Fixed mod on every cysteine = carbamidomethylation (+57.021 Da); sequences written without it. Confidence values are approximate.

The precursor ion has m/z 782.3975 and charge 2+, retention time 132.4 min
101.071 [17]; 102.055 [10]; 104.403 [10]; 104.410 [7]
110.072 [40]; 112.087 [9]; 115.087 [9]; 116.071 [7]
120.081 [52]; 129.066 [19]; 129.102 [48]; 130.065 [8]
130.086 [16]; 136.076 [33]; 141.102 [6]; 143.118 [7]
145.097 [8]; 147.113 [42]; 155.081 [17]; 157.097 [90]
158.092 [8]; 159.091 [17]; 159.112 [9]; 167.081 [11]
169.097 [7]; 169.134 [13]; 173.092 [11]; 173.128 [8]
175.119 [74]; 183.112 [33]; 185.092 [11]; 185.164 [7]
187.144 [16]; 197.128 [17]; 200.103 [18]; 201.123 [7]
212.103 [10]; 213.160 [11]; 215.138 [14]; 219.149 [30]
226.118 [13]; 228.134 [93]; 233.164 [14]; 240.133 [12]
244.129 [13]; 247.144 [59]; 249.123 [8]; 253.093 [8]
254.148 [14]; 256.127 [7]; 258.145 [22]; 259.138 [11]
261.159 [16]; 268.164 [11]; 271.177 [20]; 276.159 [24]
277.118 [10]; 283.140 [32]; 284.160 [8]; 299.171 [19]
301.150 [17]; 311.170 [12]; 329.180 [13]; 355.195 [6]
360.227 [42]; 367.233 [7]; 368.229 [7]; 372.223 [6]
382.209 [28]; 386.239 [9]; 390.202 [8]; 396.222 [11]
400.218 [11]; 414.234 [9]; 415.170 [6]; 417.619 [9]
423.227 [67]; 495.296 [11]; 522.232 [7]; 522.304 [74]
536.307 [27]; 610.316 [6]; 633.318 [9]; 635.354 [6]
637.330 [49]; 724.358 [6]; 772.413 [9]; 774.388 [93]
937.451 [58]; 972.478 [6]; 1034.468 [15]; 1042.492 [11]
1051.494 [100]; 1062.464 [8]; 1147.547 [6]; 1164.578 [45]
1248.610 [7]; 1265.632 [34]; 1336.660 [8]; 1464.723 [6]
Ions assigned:
y8+ 1051.49
b3+ 228.13
y6+ 774.39
b2+ 157.10
y1+ 175.12
y4+ 522.30
int(VF) 247.14
y7+ 937.45
immonium F 120.08
y5+ 637.33
a2+ 129.10
y9+ 1164.58
immonium H 110.07
y10+ 1265.63
immonium Y 136.08
int(VF-CO) 219.15
b5-H2O+ 382.21
a4+ 271.18
int(GA) 129.07
b4+ 299.17
int(GAA) 200.10
int(GA-CO) 101.07
int(TL-H2O) 197.13
int(AT-H2O) 155.08
int(GAAT) 301.15
int(TL-CO) 187.14
y8-NH3+ 1034.47
int(TL) 215.14
int(TLN) 329.18
int(AAT-H2O) 226.12
int(AAT) 244.13
int(TLN-H2O) 311.17
int(AT) 173.09
b6-H2O+ 495.30
y2-NH3+ 259.14
b10+ 1042.49
b5+ 400.22
immonium R-NH3 112.09
y10++ 633.32
y11+ 1336.66
y1-NH3+ 158.09
int(FT) 249.12
int(HD) 253.09
int(AT-CO) 145.10
y10-NH3+ 1248.61
y13+ 1464.72
a5+ 372.22
y9-NH3+ 1147.55
int(NYH) 415.17
b7-NH3+ 610.32
Peptide: VGAATLNYHDVFTR - confident, 99%
PTMs: none; Elemental formula: C70H106N20O21; Monoisotopic mass: 1562.7841 Da; Precursor mass error: -2.4 ppm; Matched intensity: 67%; Bonds covered: 11 of 13; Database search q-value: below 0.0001; Neutral mass: 1562.780 Da

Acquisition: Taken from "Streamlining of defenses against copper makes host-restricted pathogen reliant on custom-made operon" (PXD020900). In terms of species, the sample is from Bordetella bronchiseptica. Recorded for this sample: material: cells; medium: Stainer-Scholte medium. Proteins were proteolysed with trypsin. MS/MS acquired on Q Exactive.